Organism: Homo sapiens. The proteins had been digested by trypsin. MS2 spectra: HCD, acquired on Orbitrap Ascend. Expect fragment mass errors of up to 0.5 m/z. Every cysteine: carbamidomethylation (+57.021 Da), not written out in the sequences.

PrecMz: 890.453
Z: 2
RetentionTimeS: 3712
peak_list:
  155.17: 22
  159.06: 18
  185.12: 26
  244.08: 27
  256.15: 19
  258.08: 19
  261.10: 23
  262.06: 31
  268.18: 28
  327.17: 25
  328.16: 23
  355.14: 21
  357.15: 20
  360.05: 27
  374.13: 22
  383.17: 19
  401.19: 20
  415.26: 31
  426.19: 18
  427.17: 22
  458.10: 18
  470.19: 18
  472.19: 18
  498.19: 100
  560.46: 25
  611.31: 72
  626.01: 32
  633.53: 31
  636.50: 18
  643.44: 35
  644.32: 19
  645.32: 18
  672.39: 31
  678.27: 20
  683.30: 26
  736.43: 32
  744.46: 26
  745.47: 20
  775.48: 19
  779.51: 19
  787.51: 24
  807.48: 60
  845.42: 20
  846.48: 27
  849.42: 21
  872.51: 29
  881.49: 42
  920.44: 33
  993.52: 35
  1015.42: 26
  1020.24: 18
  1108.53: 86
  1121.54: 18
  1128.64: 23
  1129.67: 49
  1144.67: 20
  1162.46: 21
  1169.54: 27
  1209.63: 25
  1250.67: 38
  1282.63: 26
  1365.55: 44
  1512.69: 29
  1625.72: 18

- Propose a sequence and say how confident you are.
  {"R[+10.0083]TDDIPVWDQEFLK[+8.0142]": "99%"}

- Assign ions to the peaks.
  155.17	y1
159.06	immonium W
268.18	b2 or y2
355.14	a3
383.17	b3
415.26	y3
470.19	a4
498.19	b4
611.31	b5
672.39	y5
683.30	b11^2+
787.51	y6
807.48	b7 or y13^2+
881.49	precursor-H2O^2+
993.52	b8
1108.53	b9
1169.54	y9
1282.63	y10
1365.55	b11
1512.69	y12 or b12
1625.72	b13

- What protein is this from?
  S-phase kinase-associated protein 1 (SKP1, P63208), residues 81 to 94.

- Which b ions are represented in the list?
  b3, b4, b5, b8, b9, b11 and b13.